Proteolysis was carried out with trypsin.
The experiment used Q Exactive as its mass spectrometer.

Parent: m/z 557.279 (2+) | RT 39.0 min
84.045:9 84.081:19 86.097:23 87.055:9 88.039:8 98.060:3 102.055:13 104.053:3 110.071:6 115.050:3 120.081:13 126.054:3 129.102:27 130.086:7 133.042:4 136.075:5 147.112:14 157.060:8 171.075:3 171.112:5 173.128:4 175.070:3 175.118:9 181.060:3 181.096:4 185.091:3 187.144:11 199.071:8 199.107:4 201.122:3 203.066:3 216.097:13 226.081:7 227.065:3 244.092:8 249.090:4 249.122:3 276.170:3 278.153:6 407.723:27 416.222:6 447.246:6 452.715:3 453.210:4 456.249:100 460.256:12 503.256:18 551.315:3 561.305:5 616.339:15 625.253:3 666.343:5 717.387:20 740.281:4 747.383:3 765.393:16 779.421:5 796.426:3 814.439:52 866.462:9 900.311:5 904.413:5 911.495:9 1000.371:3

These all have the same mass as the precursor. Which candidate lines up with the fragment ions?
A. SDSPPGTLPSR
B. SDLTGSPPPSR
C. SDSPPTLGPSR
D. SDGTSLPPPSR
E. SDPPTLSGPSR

SDPPTLSGPSR, listed as E. How many b and y ions match? 4 for A, 4 for B, 5 for C, 4 for D and 10 for E.

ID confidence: 0.99
Fragment ions: 456.249 [y_9²⁺] | 814.439 [y_8] | 407.723 [y_8²⁺] | 86.097 [imm L/I] | 717.387 [y_7] | 503.256 [y_5] | 616.339 [y_6] | 911.495 [y_9] | 175.118 [y_1] | 88.039 [imm D] | 447.246 [y_9-H2O²⁺] | 416.222 [y_4] | 171.112 [int PT-CO] | 199.107 [int PT] | 173.128 [int LS-CO] | 181.096 [int PT-H2O] | 203.066 [b_2] | 175.070 [a_2] | 796.426 [y_8-H2O] | 201.122 [int LS] | 185.091 [int PS]